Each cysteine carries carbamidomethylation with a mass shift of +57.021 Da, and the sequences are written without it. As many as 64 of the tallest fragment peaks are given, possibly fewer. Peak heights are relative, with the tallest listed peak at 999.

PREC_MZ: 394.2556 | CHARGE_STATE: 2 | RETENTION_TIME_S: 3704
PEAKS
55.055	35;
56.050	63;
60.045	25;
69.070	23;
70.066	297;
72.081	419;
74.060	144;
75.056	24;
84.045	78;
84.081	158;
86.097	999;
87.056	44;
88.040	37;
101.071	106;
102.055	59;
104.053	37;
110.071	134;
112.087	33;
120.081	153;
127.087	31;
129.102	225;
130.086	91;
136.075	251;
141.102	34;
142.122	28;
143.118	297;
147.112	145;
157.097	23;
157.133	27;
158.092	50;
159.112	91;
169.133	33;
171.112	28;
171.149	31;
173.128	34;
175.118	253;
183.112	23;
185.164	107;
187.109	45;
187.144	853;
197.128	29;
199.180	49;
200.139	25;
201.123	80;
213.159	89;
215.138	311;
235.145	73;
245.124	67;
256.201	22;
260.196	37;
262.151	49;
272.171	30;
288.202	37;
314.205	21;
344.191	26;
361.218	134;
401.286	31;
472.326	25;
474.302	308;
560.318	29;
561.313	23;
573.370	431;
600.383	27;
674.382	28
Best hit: TLVLVSR
Assignment confidence: very strong
Chemical formula: C35H66N10O10; Precursor error: +0.4 ppm; Matched intensity: 59%; Bond coverage: 5 of 6; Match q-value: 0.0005; Organism: Mus musculus; Residues the ladder does not order: T1-L2
Marked peaks:
Imm-L/I: 86.097
a_2: 187.144
y_5: 573.370
Imm-V: 72.081
b_2: 215.138
y_4: 474.302
y_1: 175.118
a_1: 74.060
y_3: 361.218
LV-CO internal: 185.164
VS-CO internal: 159.112
LV internal: 213.159
y_2-NH3: 245.124
y_1-NH3: 158.092
y_2: 262.151
VS internal: 187.109
Imm-R-NH3: 112.087
b_2-H2O: 197.128
y_3-NH3: 344.191
Imm-S: 60.045
b_3: 314.205

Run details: The sample comes from Mus musculus. The sample: genotype: wild type. Proteins were proteolysed with trypsin. Which instrument and fragmentation? Q Exactive Plus and HCD.